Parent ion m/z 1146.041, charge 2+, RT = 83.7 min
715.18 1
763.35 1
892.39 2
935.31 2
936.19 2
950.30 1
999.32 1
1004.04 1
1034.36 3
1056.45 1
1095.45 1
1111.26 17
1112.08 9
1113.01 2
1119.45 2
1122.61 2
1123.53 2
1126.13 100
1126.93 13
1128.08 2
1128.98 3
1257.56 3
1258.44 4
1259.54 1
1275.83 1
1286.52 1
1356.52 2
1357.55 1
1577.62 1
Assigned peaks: {"763.35": "y(6)", "892.39": "y(7)", "1257.56": "y(10)", "1034.36": "b(9)"}
Ranking: {"(cam)-IDIDNSGYVSDYELQDLFK": "35%"}

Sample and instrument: Digestion: trypsin. Method used for fragmentation: CID. Fragment m/z values are accurate only to about 0.5.